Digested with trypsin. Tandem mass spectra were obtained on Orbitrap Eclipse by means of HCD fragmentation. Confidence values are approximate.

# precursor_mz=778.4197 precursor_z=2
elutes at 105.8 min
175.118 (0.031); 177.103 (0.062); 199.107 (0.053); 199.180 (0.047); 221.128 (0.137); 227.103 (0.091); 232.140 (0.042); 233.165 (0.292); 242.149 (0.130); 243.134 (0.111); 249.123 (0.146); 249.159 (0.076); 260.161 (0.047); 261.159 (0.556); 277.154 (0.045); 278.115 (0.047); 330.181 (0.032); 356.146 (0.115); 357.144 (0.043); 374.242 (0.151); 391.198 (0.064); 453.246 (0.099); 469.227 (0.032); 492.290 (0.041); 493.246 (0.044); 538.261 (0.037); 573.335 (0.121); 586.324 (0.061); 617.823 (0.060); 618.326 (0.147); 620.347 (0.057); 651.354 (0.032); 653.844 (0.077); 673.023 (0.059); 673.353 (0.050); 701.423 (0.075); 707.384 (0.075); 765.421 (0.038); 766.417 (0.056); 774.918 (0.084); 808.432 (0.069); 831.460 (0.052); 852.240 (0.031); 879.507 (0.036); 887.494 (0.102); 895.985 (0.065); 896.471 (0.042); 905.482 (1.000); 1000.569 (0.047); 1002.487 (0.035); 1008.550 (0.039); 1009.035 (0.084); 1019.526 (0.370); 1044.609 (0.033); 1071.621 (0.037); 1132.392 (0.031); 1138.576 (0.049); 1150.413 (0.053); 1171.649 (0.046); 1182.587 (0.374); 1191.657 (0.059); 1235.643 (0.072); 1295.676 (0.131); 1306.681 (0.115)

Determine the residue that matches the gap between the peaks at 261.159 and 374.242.
It works out to 113.083, which fits leucine or isoleucine (L/I) (residue mass 113.084).

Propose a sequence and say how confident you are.
LFIYNPTSGAFLGR - fairly confident

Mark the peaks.
905.482 [y9], 261.159 [b2], 1182.587 [y11], 1019.526 [y10], 233.165 [a2], 374.242 [b3], 1295.676 [y12], 1306.681 [b12-H2O], 453.246 [y9++], 249.159 [internal IY-CO], 707.384 [y7], 808.432 [y8], 391.198 [internal IYN], 620.347 [y6], 199.107 [internal PT], 278.115 [internal YN], 277.154 [internal IY], 232.140 [y2], 492.290 [y4], 538.261 [internal FIYN], 1002.487 [y10-NH3], 651.354 [b5], 175.118 [y1]

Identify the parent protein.
Sodium/potassium-transporting ATPase subunit beta (Atp1b3, A0A8C2M508), residues 18 to 31.

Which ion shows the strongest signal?
For m/z 905.482, the assignment is y9: the last 9 residues (PTSGAFLGR), charge 1+.